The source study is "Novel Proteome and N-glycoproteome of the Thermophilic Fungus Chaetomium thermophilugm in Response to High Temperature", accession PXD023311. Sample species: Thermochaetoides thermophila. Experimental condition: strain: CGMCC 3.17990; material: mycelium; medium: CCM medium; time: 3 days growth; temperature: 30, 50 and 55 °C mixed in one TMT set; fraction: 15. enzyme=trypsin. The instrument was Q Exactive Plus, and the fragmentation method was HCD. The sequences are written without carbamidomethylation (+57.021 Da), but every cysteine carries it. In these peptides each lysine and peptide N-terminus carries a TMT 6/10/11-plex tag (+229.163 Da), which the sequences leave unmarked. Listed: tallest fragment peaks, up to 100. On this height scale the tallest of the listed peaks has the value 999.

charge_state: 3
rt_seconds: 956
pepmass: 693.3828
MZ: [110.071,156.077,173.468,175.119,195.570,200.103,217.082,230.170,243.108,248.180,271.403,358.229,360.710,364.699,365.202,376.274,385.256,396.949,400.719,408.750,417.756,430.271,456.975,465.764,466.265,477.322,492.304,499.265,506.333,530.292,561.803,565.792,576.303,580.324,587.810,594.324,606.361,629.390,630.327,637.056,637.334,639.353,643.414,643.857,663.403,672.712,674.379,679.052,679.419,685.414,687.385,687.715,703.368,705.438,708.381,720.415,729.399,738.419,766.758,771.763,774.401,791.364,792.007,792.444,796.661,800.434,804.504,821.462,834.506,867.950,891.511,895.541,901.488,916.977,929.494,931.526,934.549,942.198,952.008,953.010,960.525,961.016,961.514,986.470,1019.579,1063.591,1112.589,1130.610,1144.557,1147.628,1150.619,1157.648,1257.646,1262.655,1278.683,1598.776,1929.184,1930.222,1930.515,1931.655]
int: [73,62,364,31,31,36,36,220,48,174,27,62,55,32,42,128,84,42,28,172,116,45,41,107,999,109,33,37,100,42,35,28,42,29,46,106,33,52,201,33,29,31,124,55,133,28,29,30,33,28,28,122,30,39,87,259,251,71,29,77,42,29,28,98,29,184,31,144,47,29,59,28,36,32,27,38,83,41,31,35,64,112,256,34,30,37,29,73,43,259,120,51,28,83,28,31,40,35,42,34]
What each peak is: 376.274 y1; 477.322 y2; 663.403 y3; 792.444 y4; 891.511 y5; 1019.579 y6; 1147.628 y7; 1262.655 y8; 408.750 b3²⁺; 931.526 b4; 466.265 b4²⁺; 530.292 b5²⁺; 594.324 b6²⁺; 643.857 b7²⁺; 708.381 b8²⁺; 1130.610 y7-NH3; 687.385 prec-H2O³⁺; 687.715 prec-NH3³⁺; 230.170 intact tag
Interpretation: NKDN[Deamidated]QQVEWTK - high
Formula: C83[13C]12H151N20[15N]3O28
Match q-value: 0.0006
Protein: Adenylyl cyclase-associated protein (CTHT_0034130, G0S645)
Protein's organism: Chaetomium thermophilum